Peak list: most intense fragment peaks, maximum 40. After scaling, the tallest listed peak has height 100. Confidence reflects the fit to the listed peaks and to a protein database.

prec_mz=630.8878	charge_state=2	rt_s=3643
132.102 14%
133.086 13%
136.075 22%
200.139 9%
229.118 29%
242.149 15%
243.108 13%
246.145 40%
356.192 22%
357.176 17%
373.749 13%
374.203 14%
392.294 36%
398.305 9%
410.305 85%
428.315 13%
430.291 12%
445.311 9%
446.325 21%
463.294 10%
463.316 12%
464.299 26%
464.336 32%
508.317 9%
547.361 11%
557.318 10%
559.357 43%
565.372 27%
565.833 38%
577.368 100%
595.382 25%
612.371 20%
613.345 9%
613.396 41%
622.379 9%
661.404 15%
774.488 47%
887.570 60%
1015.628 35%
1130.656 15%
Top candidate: KVKSAFLLQNL 99%
Modified residues: none
Elemental formula: C59H101N15O15
Precursor mass error: +0.7 ppm
Cleavages seen: 5 of 10
Taxon: Homo sapiens
Annotation: 132.102 -> y1, 246.145 -> y2, 374.203 -> y3, 661.404 -> b6, 774.488 -> b7, 887.570 -> b8, 1015.628 -> b9, 508.317 -> b9^2+, 229.118 -> y2-NH3, 356.192 -> y3-H2O, 357.176 -> y3-NH3, 622.379 -> p-NH3^2+

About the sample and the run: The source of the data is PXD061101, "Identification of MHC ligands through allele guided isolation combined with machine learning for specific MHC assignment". Origin (species): Homo sapiens. Sample conditions: strain: LP-1; material: cell line MHC class I immunopeptides; extract: sequential acetonitrile elution (mix). There was no protease digestion in this experiment. Recorded with HCD fragmentation (instrument: Q Exactive).